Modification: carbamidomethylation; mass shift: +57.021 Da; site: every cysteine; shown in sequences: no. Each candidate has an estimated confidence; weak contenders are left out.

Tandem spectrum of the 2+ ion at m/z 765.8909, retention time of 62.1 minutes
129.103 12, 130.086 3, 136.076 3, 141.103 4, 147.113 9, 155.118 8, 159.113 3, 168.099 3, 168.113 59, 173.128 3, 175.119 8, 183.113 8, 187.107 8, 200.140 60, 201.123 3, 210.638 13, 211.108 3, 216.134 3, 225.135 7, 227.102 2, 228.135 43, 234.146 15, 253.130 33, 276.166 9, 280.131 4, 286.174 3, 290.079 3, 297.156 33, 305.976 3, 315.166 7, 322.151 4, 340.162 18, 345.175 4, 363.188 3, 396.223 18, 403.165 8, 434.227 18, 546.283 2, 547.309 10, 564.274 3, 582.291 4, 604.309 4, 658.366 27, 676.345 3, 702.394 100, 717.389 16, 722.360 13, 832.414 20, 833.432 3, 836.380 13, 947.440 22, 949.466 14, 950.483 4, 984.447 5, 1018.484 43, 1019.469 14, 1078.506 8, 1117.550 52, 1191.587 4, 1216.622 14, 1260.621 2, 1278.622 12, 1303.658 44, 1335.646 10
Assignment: NISVVADDLAQETR
Certainty: near certain, 99%
Alternative assignments: none found
Modifications: none | Chemical formula: C63H107N19O25 | Calculated monoisotopic mass: 1529.7686 Da | Precursor mass error: -0.9 ppm | Explained intensity: 46% | Protein: (R)-2-hydroxyisocaproyl-CoA dehydratase beta subunit (hadC, Q5U923) | Protein positions: 252-265 | Peptide ends: one end was not made by the enzyme | Stretches of unproven order: N1-I2, A10-E12
Ion assignments:
129.103 12 (?), 130.086 3 (?), 136.076 3 (?), 141.103 4 (?), 147.113 9 (?), 155.118 8 (?), 159.113 3 (internal SV-CO), 168.099 3 (?), 168.113 59 (?), 173.128 3 (internal IS-CO), 175.119 8 (y1), 183.113 8 (internal IS-H2O), 187.107 8 (internal SV), 200.140 60 (a2), 201.123 3 (internal IS), 210.638 13 (?), 211.108 3 (b2-NH3), 216.134 3 (?), 225.135 7 (?), 227.102 2 (?), 228.135 43 (b2), 234.146 15 (?), 253.130 33 (?), 276.166 9 (y2), 280.131 4 (?), 286.174 3 (internal SVV), 290.079 3 (?), 297.156 33 (b3-H2O), 305.976 3 (?), 315.166 7 (b3), 322.151 4 (?), 340.162 18 (?), 345.175 4 (?), 363.188 3 (?), 396.223 18 (b4-H2O), 403.165 8 (?), 434.227 18 (?), 546.283 2 (?), 547.309 10 (?), 564.274 3 (?), 582.291 4 (?), 604.309 4 (y5), 658.366 27 (?), 676.345 3 (?), 702.394 100 (?), 717.389 16 (y6), 722.360 13 (?), 832.414 20 (y7), 833.432 3 (?), 836.380 13 (?), 947.440 22 (y8), 949.466 14 (?), 950.483 4 (?), 984.447 5 (?), 1018.484 43 (y9), 1019.469 14 (?), 1078.506 8 (?), 1117.550 52 (y10), 1191.587 4 (?), 1216.622 14 (y11), 1260.621 2 (?), 1278.622 12 (?), 1303.658 44 (y12), 1335.646 10 (?)

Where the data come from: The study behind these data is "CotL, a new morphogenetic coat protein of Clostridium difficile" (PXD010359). The analysed material came from Clostridioides difficile 630. Proteins were proteolysed with trypsin. The mass spectrometer used was Q Exactive HF, with HCD as the fragmentation method.